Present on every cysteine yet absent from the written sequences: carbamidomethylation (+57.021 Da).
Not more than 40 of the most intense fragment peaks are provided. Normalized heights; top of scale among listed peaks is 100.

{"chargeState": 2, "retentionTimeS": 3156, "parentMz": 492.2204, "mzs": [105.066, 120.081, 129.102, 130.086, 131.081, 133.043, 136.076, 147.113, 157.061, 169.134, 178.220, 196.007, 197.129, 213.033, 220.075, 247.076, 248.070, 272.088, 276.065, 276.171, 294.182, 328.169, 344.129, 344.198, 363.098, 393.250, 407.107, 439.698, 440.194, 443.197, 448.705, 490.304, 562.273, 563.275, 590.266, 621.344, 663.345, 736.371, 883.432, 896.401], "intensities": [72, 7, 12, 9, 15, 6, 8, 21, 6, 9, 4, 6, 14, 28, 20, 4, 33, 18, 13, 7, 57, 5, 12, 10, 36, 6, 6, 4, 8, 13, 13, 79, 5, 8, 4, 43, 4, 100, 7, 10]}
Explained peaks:
120.081,imm F
129.102,y1-18
130.086,y1-17
133.043,imm C(cam)
147.113,y1
169.134,PV-28 internal
197.129,PV internal
220.075,a2
247.076,DM internal
248.070,b2
276.065,CD internal
276.171,y2-18
294.182,y2
328.169,MPV internal
344.129,DMP internal
344.198,PVF internal
363.098,b3
393.250,y3
407.107,CDM internal
439.698,y7-18^2
440.194,y7-17^2
443.197,DMPV internal
448.705,y7^2
490.304,y4
621.344,y5
736.371,y6
896.401,y7
Top hit: SCDMPVFK, 0.99
Monoisotopic mass: 982.4252 Da; Share of listed intensity explained: 75%; Precursor neutral mass: 982.426 Da; Order not shown by the fragments: none

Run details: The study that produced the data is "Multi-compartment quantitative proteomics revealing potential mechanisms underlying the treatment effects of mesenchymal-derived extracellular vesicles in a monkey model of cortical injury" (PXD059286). Sampled organism(s): Macaca mulatta. The sample: material: depleted plasma; health: cortical injury of primary motor cortex; time: 14 days after injury (before second infusion). Proteins were cut into peptides with trypsin. Precursors were fragmented using HCD; instrument: Orbitrap Fusion Lumos.